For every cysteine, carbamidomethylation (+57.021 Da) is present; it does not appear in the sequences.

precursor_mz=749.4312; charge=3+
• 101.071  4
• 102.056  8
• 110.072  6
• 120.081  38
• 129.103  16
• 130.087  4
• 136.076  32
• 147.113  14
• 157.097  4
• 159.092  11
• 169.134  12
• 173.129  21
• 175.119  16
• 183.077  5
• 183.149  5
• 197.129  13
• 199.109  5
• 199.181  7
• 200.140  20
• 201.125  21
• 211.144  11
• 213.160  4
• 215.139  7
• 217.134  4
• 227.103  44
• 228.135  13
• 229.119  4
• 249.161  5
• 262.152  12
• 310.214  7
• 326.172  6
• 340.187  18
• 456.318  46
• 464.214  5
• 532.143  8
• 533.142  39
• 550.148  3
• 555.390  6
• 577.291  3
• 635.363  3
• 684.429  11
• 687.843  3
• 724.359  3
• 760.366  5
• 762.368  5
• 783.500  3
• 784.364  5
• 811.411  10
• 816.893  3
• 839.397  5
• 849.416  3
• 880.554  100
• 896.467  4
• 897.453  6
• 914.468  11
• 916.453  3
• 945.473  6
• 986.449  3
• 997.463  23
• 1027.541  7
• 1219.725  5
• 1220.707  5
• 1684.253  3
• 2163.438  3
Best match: SNATQWLLLPEIPVEVPLVK
Match confidence: probable, 90%
Runners-up: none found
Backbone bonds with an ion: 8 of 19
Measured neutral mass: 2245.272 Da
Order taken from the database: S1-L8, P10-I12, P17-V19
Annotation:
101.07 → imm. Q
102.06 → imm. E
129.10 → y1-H2O
130.09 → y1-NH3
147.11 → y1
159.09 → imm. W
310.21 → internal-IPV
326.17 → internal-PVE
340.19 → internal-LPE
456.32 → y4
555.39 → y5
684.43 → y6
783.50 → y7
784.36 → b7-NH3
880.55 → y8
896.47 → b8-H2O
897.45 → b8-NH3
914.47 → b8
1027.54 → b9
1219.73 → y11

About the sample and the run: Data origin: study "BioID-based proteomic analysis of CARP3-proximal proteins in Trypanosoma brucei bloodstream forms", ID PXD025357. The sample derives from Trypanosoma brucei. Experimental condition: material: cells; time: bloodstream form. The peptides result from digestion with trypsin. Run on Q Exactive. The software merged each recognised isotope cluster into one peak at charge 1.